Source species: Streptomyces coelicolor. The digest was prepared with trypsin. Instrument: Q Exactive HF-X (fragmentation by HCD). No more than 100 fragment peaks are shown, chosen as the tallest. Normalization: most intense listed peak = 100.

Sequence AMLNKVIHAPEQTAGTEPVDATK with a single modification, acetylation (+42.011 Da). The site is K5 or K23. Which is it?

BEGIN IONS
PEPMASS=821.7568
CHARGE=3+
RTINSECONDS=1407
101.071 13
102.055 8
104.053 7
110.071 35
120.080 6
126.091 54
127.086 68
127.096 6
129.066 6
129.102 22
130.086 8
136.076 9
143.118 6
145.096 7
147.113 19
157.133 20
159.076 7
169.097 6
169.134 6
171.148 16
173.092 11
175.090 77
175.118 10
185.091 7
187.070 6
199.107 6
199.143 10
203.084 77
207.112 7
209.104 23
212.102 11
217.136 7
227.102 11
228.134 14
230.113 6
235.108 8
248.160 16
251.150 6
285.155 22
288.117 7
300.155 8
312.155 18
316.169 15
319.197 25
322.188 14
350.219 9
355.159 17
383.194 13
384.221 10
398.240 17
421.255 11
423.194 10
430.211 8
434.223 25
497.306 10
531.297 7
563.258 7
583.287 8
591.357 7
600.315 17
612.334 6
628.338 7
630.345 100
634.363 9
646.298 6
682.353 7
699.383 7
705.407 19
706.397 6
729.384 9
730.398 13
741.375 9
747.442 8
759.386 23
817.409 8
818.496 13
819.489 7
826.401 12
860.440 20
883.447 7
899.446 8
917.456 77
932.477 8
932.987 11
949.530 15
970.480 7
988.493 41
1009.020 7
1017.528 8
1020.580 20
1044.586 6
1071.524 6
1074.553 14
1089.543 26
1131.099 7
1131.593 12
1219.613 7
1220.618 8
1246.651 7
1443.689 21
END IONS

The ion evidence from y6 at 630.345, y9 at 917.456 and y10 at 988.493 matches a modified K5 and not a modification on K23. So it is K5: AMLNK(+42.01)VIHAPEQTAGTEPVDATK.

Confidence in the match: 99%
Marked peaks:
y1 +K 147.113
y2 +T 248.160
y3 +A 319.197
y4 +D 434.223
y6 +PV 630.345
y7 +E 759.386
y8 +T 860.440
y9 +G 917.456
y10 +A 988.493
y11 +T 1089.543
y14 +PEQ 1443.689
y16(2+) +HA 826.401
y18(2+) +VI 932.477
y19(2+) +K(+42.01) 1017.528
y20(2+) +N 1074.553
y21(2+) +L 1131.099
b2 +AM 203.084
b3 +L 316.169
b4 +N 430.211
b5 +K(+42.01) 600.315
b6 +V 699.383
b8 +IH 949.530
b9 +A 1020.580
b11 +PE 1246.651
y1-H2O 129.102
y1-NH3 130.086
y4-NH3(2+) 209.104
y6-H2O 612.334
y7-H2O 741.375
y9-H2O 899.446
y10-H2O 970.480
y11-H2O 1071.524
y19-NH3(2+) 1009.020
b5-NH3 583.287
b6-NH3 682.353
b13-H2O(2+) 729.384
a2 175.090
int AG 129.066
int TA-CO 145.096
int GT 159.076
int AP 169.097
int TA 173.092
int DA 187.070
int PE-CO 199.107
int QT-H2O 212.102
int PE 227.102
int LN 228.134
int QT 230.113
int IH 251.150
int NK(+42.01) 285.155
int GTE 288.117
int PVD 312.155
int IHA 322.188
int VIH 350.219
int PEQ 355.159
int PVDA 383.194
int NK(+42.01)V 384.221
int LNK(+42.01) 398.240
int VIHA 421.255
int LNK(+42.01)V 497.306
immonium Q 101.071
immonium E 102.055
immonium M 104.053
immonium H 110.071
immonium K(ac)-NH3 126.091
immonium K(ac) 143.118
immonium K(ac)-NH3 13C 127.096
y18(2+) 13C 932.987
y21(2+) 13C 1131.593